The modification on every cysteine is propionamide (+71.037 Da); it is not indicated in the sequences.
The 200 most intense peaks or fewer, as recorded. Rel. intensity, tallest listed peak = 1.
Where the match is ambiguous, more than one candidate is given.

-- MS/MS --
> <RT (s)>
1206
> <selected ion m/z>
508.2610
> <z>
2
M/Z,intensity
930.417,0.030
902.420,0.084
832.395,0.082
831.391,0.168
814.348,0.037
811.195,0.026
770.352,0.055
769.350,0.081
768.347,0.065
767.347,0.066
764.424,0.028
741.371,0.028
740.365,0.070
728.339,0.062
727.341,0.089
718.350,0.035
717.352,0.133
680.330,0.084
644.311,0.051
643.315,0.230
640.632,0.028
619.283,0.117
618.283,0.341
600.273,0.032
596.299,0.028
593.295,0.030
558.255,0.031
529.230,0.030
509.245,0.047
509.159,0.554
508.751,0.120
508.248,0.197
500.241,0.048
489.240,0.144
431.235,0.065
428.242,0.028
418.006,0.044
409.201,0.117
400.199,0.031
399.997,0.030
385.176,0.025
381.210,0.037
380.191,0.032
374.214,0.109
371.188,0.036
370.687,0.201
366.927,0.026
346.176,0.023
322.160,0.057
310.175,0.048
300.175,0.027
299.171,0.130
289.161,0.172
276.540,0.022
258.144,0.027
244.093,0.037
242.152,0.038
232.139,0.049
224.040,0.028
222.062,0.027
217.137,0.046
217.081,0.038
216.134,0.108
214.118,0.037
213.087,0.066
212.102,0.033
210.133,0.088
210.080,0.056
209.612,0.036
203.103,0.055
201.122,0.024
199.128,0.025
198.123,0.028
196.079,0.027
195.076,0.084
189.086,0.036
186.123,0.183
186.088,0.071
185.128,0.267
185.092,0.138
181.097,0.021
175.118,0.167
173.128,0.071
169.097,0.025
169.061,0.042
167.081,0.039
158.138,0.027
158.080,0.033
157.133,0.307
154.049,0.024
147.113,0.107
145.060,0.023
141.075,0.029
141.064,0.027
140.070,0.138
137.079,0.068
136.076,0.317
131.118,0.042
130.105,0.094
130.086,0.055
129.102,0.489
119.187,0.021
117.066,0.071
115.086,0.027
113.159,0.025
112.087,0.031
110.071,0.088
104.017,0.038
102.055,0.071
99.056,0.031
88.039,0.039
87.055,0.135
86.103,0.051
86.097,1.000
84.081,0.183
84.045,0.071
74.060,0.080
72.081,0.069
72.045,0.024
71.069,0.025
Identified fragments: y1 +R at 175.118; y3 +QA at 374.214; y4 +D at 489.240; y5 +E at 618.283; y6 +V at 717.352; y7 +N at 831.391; b2 +LA at 185.128; b3 +N at 299.171; y5-18 at 600.273; b4-17 at 381.210; a2 at 157.133; V immonium at 72.081; E-18 immonium at 84.045; L/I immonium at 86.097; N immonium at 87.055; D immonium at 88.039; E immonium at 102.055; R-17 immonium at 112.087; a2+i at 158.138; b3+i at 300.175; y5+i at 619.283; y6+i at 718.350; y7+i at 832.395
Possible peptides:
1. LANVEDQAR (0.99)
Modified residues: none
Chemical formula: C41H70N14O16
Theoretical neutral mass: 1014.5094 Da
Bonds covered: 6 of 8
Source protein: Activator of basal transcription 1 (Abt1, Q9QYL7)
Species: Mus musculus
Observed mass: 1014.507 Da
Order not shown by the fragments: L1-A2, Q7-A8

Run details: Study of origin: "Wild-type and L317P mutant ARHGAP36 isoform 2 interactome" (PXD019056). The specimen is from Mus musculus. Experimental condition: strain: NIH-3T3; material: fibroblast cells; treatment: retroviral transduction of ARHGAP36-LAP; time: 24 hours after transduction; medium: DMEM with 10% calf serum; extract: LAP tandem affinity purification (anti-GFP and S-protein beads), on-bead digest. Digestion enzyme: trypsin.